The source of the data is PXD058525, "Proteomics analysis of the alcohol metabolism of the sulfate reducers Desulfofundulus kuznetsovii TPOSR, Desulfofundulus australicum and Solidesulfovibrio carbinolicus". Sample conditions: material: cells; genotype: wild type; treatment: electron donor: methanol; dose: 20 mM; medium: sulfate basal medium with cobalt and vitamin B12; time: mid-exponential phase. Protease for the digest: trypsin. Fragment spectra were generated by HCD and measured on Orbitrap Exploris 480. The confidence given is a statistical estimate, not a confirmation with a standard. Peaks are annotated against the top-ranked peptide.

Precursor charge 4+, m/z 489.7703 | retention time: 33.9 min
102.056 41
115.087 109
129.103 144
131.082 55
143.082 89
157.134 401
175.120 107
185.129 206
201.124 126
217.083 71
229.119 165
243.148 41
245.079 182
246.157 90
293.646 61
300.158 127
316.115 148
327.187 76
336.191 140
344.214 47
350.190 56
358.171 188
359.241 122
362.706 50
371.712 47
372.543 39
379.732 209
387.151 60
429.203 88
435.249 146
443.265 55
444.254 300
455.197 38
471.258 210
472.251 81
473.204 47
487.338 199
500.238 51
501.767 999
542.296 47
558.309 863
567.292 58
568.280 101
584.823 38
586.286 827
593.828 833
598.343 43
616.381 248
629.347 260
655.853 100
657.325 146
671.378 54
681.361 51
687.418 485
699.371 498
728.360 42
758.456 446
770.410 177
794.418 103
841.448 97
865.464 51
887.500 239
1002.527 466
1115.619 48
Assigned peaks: y1 +R 175.120, y2 +A 246.157, y3 +L 359.241, y4 +K 487.338, y5 +E 616.381, y6 +A 687.418, y6++ 344.214, y7 +A 758.456, y7++ 379.732, y8 +E 887.500, y8++ 444.254, y9 +D 1002.527, y9++ 501.767, y10 +L 1115.619, y10++ 558.309, y10+++ 372.543, y11++ +A 593.828, y12++ +A 629.347, b3 +GGK 243.148, b4 +D 358.171, b5 +I 471.258, b6 +D 586.286, b6++ 293.646, b7 +L 699.371, b7++ 350.190, b8 +A 770.410, b9 +A 841.448, y8-H2O++ 435.249, y11-H2O++ 584.823, b6-H2O 568.280, b7-H2O 681.361, a5 443.265, a7 671.378, int AA-CO 115.087, int AA 143.082, int LA-CO 157.134, int LA 185.129, int DI-CO 201.124, int DE-CO 217.083, int DI 229.119, int DE 245.079, int DLA 300.158, int DEA 316.115, int DEAA 387.151, int ALDE 429.203, imm E 102.056
Interpretation: GGKDIDLAALDEAAEKLAR (very strong, 99%)
Molecular formula: C83H142N24O30; Calculated mass: 1955.0324 Da; Share of listed intensity explained: 89%; Cleavages seen: 16 of 18; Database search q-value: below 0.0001; Observed mass: 1955.052 Da